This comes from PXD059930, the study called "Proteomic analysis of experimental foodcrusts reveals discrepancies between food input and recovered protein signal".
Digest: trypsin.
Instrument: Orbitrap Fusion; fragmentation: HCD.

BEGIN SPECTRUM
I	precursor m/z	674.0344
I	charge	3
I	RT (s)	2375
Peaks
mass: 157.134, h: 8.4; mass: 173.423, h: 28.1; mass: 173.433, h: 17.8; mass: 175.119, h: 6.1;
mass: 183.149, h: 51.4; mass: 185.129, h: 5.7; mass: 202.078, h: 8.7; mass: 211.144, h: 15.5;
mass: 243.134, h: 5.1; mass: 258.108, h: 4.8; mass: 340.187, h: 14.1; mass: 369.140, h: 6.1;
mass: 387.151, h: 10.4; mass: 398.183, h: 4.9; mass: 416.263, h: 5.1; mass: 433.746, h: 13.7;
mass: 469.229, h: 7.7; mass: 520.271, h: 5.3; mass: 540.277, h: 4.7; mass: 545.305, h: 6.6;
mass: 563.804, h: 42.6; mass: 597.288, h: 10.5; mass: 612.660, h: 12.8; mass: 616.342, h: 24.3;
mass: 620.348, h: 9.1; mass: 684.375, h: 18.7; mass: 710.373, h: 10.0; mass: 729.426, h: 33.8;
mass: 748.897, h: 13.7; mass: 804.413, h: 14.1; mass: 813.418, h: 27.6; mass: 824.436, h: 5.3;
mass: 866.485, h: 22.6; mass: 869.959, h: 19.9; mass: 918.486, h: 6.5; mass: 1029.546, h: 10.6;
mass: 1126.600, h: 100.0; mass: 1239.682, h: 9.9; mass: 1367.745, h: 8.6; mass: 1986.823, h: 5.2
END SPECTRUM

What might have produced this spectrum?
1) IAPLEEGALPYHLAEIQR [99%]

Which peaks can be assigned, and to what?
157.134 a2; 175.119 y1; 183.149 PL-28 internal; 185.129 b2; 211.144 PL internal; 243.134 LE internal; 258.108 EGA internal; 340.187 PLE internal; 387.151 EEGA internal; 398.183 PYH internal; 416.263 y3; 433.746 y7(2+); 469.229 PLEE internal; 545.305 y4; 563.804 y9(2+); 597.288 PLEEGA internal; 612.660 y16(3+); 616.342 y5; 620.348 y10(2+); 684.375 y12(2+); 710.373 b7; 729.426 y6; 748.897 y13(2+); 804.413 y14-18(2+); 813.418 y14(2+); 866.485 y7; 869.959 y15(2+); 918.486 y16(2+); 1029.546 y8; 1126.600 y9; 1239.682 y10; 1367.745 y12